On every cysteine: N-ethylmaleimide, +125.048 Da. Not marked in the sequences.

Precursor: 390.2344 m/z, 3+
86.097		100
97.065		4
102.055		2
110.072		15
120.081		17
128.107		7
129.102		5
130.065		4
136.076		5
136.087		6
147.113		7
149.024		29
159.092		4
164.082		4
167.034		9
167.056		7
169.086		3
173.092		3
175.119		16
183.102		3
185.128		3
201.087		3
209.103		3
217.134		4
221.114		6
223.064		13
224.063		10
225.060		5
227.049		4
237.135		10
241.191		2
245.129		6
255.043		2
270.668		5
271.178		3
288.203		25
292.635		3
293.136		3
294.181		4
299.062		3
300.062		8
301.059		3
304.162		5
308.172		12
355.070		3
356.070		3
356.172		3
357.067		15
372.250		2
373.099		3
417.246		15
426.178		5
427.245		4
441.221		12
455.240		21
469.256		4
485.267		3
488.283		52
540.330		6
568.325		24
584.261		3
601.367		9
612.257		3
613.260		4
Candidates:
  VHAFIIAELR, 99%
Mods: none
Chemical formula: C55H89N15O13
Calculated mass: 1167.6764 Da
Matched intensity: 59%
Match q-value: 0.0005
Observed mass: 1167.681 Da
Residues the ladder does not order: V1-H2
Fragment annotation: imm(L/I) = 86.097; y4 = 488.283; y2 = 288.203; b5 = 568.325; b4 = 455.240; imm(F) = 120.081; y1 = 175.119; y3 = 417.246; imm(H) = 110.072; b3 = 308.172; b2 = 237.135; y5 = 601.367; a5 = 540.330; a4 = 427.245; internal HAFI = 469.256; y2-NH3 = 271.178; internal AE = 201.087; internal IA = 185.128; internal HA = 209.103; internal HAF = 356.172; internal AE-CO = 173.092; imm(E) = 102.055

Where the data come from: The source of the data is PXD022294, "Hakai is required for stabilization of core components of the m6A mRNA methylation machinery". Material from Drosophila melanogaster was analysed. The sample: strain: S2R+; material: cells; silac mix: Hakai knockdown (heavy) vs lacZ control knockdown (light), forward. Cleavage enzyme: trypsin. Precursors were fragmented using HCD; instrument: Q Exactive Plus.